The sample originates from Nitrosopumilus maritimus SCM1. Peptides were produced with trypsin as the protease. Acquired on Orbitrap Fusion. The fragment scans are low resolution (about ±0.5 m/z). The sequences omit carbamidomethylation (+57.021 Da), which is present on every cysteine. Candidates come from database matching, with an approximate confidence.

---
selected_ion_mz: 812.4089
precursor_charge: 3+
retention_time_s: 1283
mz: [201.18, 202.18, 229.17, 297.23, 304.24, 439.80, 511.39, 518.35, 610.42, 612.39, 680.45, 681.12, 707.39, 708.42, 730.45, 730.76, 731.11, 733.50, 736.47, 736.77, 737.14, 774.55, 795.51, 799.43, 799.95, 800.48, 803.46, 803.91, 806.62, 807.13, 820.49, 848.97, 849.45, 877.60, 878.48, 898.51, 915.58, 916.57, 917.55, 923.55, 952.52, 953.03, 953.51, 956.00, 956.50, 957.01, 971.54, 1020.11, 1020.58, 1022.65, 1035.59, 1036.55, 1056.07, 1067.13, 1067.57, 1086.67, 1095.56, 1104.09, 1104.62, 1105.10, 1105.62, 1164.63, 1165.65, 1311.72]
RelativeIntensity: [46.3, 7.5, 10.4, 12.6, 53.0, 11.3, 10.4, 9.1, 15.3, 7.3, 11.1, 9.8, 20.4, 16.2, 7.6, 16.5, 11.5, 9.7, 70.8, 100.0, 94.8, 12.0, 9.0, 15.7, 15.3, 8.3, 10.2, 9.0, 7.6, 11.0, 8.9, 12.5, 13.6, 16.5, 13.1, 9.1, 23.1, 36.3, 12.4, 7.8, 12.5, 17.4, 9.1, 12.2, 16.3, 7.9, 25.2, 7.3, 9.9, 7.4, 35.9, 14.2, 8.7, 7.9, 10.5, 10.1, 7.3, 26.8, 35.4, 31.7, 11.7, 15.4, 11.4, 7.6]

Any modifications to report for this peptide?
The answer is no.

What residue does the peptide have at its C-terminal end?
R (arginine).

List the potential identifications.
DIPAKDVVGQTFEGTGSSVKDER 99%

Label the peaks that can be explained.
a2 (201.18), b2 (229.17), y2 (304.24), y10++ (518.35), a6 (612.39), y6 (733.50), y21+++ (736.77), y15++ or b16-H2O++ (799.43), y7-NH3 (803.46), precursor-H2O+++ (806.62), y7 (820.49), y16++ (848.97), y8 (877.60), y17++ (898.51), y18++ (956.00), y19++ (1020.11), y10 (1035.59), y10 isotope (1036.55), y21++ (1104.09), y11 (1164.63), y11 isotope (1165.65), y12 (1311.72)

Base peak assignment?
m/z 736.77 is labelled y21+++, which refers to the last 21 residues (PAKDVVGQTFEGTGSSVKDER), charge 3+.